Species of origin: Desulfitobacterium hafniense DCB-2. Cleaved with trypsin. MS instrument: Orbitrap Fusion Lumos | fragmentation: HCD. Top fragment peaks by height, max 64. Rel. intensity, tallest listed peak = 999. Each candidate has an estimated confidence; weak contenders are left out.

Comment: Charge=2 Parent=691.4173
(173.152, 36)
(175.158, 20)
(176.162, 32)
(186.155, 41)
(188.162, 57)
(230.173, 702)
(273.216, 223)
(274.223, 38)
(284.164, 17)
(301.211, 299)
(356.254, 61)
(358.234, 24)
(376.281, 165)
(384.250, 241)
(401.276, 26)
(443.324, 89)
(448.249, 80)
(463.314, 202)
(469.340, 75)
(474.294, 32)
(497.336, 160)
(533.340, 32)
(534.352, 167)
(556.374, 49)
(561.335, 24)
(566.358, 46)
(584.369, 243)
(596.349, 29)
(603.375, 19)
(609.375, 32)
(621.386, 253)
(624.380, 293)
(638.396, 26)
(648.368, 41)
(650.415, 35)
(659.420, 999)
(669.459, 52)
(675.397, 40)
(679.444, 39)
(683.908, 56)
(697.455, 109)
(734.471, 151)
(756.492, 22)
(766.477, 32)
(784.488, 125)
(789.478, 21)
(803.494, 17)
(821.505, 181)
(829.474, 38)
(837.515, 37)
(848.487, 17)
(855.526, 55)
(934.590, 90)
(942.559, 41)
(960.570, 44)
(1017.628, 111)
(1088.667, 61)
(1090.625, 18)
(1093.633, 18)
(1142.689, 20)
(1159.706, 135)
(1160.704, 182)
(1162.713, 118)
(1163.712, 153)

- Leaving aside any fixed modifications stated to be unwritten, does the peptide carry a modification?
  Yes, report a TMT 6/10/11-plex tag on the N-terminus, oxidation on M2 and a TMT 6/10/11-plex tag on K9.

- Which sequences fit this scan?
  1) (tmt)-AM(ox)LSLSASK(tmt) (99%)

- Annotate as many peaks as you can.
  376.281: y1 +K(tmt)
463.314: y2 +S
534.352: y3 +A
621.386: y4 +S
734.471: y5 +L
821.505: y6 +S
934.590: y7 +L
301.211: b1 +(tmt)-A
448.249: b2 +M(ox)
561.335: b3 +L
648.368: b4 +S
848.487: b6 +LS
603.375: y4-H2O
803.494: y6-H2O
1017.628: y8-CH4SO
384.250: b2-CH4SO
497.336: b3-CH4SO
584.369: b4-CH4SO
697.455: b5-CH4SO
784.488: b6-CH4SO
855.526: b7-CH4SO
942.559: b8-CH4SO
273.216: a1
533.340: a3
659.420: precursor-CH4SO^2
230.173: intact tag

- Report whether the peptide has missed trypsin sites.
  No, none.